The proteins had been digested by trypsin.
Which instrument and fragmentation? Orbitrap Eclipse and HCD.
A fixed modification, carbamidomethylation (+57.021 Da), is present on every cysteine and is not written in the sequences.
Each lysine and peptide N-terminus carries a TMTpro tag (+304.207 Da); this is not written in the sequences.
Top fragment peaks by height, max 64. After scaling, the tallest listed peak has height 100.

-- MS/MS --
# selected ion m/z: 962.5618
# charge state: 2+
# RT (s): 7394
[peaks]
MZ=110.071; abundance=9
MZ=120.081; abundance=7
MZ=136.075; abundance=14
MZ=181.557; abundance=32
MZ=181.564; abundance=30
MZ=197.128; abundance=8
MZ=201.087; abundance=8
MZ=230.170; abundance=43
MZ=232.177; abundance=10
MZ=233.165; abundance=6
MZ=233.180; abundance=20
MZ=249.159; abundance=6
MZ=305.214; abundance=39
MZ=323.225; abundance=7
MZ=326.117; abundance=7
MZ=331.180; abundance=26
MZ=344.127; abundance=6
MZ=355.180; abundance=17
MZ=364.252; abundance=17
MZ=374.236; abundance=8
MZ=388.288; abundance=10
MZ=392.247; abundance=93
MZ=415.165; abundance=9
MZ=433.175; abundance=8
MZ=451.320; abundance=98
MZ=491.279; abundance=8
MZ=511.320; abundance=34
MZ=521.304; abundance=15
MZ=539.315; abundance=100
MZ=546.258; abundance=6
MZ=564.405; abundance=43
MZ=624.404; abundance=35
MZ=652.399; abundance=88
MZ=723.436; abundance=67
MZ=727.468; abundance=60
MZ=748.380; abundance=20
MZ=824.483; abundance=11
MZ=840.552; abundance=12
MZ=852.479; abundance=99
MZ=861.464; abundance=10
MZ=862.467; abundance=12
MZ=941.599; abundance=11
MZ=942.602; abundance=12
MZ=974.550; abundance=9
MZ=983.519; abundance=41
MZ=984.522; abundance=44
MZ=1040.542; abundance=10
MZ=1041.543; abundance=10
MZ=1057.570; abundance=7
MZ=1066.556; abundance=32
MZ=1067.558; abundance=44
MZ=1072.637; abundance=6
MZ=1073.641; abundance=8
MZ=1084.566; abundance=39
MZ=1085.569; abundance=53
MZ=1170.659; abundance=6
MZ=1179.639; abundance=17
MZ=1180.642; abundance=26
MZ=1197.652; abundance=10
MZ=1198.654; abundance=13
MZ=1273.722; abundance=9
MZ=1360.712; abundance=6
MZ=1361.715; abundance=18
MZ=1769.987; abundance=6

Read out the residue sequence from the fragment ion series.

In neutral form, the 2+ precursor at m/z 962.5618 has a mass of 1923.109 Da.

Here is the y series, read from the C-terminus and starting from water plus a proton (19.018):
y1 451.320: +432.302 = K(+304.21)
y2 564.405: +113.085 = L/I
y3 727.468: +163.063 = Y
y4 840.552: +113.084 = L/I
y5 941.599: +101.047 = T
y6 1072.637: +131.038 = M
Intact peptide (MH+) less the final y ion: 851.48 = an unread stretch

b series, read from the N-terminus, beginning at a proton (1.007):
b1 392.247: +391.240 = S with the terminal +304.21
b2 539.315: +147.068 = F
b3 652.399: +113.084 = L/I
b4 723.436: +71.037 = A
b5 852.479: +129.043 = E
b6 983.519: +131.040 = M
b7 1084.566: +101.047 = T
b8 1197.652: +113.086 = L/I
b9 1360.712: +163.060 = Y
Delta mass, final b ion to full peptide (MH+ minus water): 545.39 = a gap that could be K(+304.21) + L/I

The match is SFIAEMTIYIK (calculated mass 1923.104 Da). Telling L from I takes more than these masses.

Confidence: 99%
Identified fragments: immonium F at 120.081, immonium Y at 136.075, int. AE at 201.087, whole tag at 305.214, a1+ at 364.252, b1+ at 392.247, int. AEMT at 433.175, y1+ at 451.320, a2+ at 511.320, b2-H2O+ at 521.304, b2+ at 539.315, y2+ at 564.405, a3+ at 624.404, b3+ at 652.399, b4+ at 723.436, y3+ at 727.468, a5+ at 824.483, y4+ at 840.552, b5+ at 852.479, y5+ at 941.599, y5+ isotope at 942.602, b6+ at 983.519, b6+ isotope at 984.522, b7-H2O+ at 1066.556, y6+ at 1072.637, y6+ isotope at 1073.641, b7+ at 1084.566, b8-H2O+ at 1179.639, b8+ at 1197.652, b8+ isotope at 1198.654, b9+ at 1360.712